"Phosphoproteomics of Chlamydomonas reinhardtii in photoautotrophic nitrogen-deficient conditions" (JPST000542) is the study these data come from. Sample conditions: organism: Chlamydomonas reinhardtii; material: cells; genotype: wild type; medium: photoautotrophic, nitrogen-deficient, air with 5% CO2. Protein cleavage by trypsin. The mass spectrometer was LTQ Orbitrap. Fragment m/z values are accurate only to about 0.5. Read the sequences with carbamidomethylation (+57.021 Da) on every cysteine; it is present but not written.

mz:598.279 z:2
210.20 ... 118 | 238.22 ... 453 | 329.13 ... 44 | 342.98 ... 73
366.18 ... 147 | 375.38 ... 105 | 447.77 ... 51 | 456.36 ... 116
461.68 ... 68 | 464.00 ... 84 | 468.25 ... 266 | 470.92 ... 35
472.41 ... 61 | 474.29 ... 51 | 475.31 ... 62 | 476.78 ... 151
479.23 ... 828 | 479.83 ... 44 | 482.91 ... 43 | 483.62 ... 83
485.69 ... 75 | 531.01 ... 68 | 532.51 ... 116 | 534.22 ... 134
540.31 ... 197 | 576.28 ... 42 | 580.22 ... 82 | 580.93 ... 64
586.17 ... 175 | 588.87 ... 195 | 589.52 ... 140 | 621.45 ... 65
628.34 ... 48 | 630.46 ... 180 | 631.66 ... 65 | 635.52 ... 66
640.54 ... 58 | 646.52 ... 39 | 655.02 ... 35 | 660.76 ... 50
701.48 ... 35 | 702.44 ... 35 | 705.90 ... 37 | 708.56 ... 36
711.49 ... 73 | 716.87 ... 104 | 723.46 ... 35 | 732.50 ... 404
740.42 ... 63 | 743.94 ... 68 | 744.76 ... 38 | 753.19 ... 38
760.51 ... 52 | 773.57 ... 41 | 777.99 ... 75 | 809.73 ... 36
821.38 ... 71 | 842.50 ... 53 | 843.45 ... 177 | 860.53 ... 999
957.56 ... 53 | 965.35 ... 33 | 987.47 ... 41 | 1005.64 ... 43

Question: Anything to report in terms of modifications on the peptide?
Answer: Yes, the peptide has phosphorylation on S1.

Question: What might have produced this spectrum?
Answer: S(ph)APQPFIAER
Confidence: secure
Lower-ranked matches: none in contention

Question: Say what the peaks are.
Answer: 238.22 b3-H3PO4, 366.18 b4-H3PO4, 375.38 y3, 464.00 b4, 479.23 y8 2+, 589.52 parent-H2O 2+, 635.52 y5, 723.46 b7-H3PO4, 732.50 y6, 821.38 b7, 842.50 y7-H2O, 843.45 y7-NH3, 860.53 y7, 957.56 y8

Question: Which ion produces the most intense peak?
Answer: The annotation at m/z 860.53 is y7, which stands for the last 7 residues (QPFIAER), charge 1+.

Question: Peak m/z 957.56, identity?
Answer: m/z: 957.56 | Ion: y8 | Description: the last 8 residues (PQPFIAER), charge 1+